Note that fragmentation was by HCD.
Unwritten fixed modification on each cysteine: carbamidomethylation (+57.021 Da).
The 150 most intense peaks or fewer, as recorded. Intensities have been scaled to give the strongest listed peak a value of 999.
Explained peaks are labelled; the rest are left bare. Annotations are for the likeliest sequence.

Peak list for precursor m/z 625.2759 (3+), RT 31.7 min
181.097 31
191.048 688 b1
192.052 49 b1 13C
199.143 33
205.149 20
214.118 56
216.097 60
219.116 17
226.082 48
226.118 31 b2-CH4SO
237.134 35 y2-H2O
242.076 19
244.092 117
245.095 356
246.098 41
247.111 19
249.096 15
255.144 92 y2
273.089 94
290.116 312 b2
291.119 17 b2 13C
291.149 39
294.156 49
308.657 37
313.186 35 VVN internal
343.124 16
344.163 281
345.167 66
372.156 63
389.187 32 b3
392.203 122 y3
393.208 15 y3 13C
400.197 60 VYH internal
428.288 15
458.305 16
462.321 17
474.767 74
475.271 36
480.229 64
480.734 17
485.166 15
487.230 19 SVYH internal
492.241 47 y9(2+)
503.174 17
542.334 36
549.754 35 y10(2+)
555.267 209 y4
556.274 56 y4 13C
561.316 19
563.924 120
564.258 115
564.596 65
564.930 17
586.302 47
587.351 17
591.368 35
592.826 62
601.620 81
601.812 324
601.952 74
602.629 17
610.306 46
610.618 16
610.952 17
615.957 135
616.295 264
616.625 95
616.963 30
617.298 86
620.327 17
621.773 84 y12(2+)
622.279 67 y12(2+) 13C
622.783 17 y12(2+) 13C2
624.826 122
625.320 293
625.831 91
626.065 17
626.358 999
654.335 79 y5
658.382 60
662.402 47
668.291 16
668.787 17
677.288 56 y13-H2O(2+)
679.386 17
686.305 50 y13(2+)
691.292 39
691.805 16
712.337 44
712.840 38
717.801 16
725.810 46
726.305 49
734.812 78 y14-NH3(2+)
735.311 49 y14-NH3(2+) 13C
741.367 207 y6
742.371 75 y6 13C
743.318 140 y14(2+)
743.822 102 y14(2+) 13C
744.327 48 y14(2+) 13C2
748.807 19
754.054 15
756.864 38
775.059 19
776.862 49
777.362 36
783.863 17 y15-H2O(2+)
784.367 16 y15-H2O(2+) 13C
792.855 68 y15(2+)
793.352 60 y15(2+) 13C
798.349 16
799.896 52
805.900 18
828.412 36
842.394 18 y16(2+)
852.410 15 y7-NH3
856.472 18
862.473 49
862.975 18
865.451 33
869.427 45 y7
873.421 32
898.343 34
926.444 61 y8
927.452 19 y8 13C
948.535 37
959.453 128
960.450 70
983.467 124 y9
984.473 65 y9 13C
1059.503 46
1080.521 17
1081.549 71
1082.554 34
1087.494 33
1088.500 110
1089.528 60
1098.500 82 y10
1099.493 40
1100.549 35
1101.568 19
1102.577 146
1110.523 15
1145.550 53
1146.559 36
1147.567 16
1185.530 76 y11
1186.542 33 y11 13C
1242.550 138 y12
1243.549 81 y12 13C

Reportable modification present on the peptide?
Modified: yes (carbamylation on the N-terminus and oxidation on M1).

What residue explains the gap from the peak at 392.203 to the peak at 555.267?
Taking the difference yields 163.064, in agreement with tyrosine (Y), residue mass 163.063.

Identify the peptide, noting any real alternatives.
[+43.0058]-M[+15.9949]VVNEGSDGGQSVYHVH
Confidence: 0.99
Next best: none

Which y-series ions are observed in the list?
y2, y3, y4, y5, y6, y7, y8, y9, y10, y11, y12, y13, y14, y15 and y16.

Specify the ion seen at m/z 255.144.
The annotation at m/z 255.144 is y2, which stands for the last 2 residues (VH), charge 1+.

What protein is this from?
Adenosine 5'-monophosphoramidase HINT1 (HINT1, P49773), residues 96 to 112.